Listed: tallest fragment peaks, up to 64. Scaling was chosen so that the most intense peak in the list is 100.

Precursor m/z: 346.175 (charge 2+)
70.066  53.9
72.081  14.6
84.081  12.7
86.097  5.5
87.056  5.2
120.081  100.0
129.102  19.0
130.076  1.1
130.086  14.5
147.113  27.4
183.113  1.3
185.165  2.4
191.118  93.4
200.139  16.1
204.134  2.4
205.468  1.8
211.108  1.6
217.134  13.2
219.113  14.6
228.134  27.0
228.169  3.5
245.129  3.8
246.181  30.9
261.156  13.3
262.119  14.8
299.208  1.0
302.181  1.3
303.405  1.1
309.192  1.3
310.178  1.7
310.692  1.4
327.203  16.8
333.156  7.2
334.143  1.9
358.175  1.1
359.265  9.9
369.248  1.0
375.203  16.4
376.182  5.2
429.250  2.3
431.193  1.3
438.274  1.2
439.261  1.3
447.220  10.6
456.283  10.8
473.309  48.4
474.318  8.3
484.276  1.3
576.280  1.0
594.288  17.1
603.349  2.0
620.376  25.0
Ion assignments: 147.11 (y_1); 204.13 (y_2); 261.16 (y_3); 376.18 (y_4); 447.22 (y_5); 594.29 (y_6); 245.13 (b_2); 431.19 (b_4); 129.10 (y_1-H2O); 130.09 (y_1-NH3); 358.18 (y_4-H2O); 576.28 (y_6-H2O); 217.13 (a_2); 70.07 (immonium P); 84.08 (immonium K-NH3); 120.08 (immonium F)
Shortlist: {"PFADGGK": 0.99}
Cleavages seen: 6 of 6
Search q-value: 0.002
Source protein: Splicing factor 3B subunit 1 (SF3B1, O75533)
Observed mass: 690.335 Da
Peptide ends: one end was not made by the enzyme
Order taken from the database: none

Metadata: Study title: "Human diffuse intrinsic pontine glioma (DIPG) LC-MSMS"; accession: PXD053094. Organism(s): Homo sapiens. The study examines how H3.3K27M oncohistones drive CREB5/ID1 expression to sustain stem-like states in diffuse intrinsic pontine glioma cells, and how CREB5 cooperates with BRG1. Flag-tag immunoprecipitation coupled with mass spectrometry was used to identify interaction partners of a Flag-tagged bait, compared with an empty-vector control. Conditions of this sample: material: anti-Flag immunoprecipitate from whole-cell lysate; extract: Flag affinity pull-down, SDS-PAGE gel bands. Protease used: trypsin. The instrument was Q Exactive HF, and the fragmentation method was HCD.